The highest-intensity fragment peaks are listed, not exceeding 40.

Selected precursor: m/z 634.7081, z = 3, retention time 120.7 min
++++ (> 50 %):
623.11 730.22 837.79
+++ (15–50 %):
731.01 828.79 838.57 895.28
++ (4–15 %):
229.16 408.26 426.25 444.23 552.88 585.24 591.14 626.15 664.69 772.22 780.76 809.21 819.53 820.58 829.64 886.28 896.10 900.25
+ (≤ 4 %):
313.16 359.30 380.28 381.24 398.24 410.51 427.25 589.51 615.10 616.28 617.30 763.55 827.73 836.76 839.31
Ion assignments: y3 at 359.30; y7 at 819.53; y11 2+ at 589.51; y14 2+ at 730.22; y15 2+ at 780.76; y16 2+ at 809.21; y17 2+ at 837.79; y18 2+ at 895.28; b2 at 229.16; b5 at 444.23; b17 2+ at 836.76; y17-H2O 2+ at 828.79; y17-H2O 3+ at 552.88; b5-H2O at 426.25; b18 2+ or y18-H2O 2+ at 886.28; b5-H2O isotope at 427.25
Putative IDs:
  LDGGTPALSASLPIHIKVL: 99%
Modifications: none; Elemental formula: C87H148N22O25; Matched intensity: 60%; Bond coverage: 9 of 18; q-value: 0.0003; Organism: Homo sapiens; Measured neutral mass: 1901.102 Da

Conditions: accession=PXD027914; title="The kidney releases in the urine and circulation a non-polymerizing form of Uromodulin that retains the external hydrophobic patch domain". The biological material was derived from Homo sapiens. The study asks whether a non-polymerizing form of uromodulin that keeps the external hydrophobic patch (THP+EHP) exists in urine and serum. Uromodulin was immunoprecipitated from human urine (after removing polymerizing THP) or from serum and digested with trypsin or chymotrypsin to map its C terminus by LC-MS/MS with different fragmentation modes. Sample conditions: method: Orbitrap Fusion Lumos, chymotrypsin digest, CID. The peptides come from proteins digested with chymotrypsin. Fragmented using CID. Expect fragment mass errors of up to 0.5 m/z.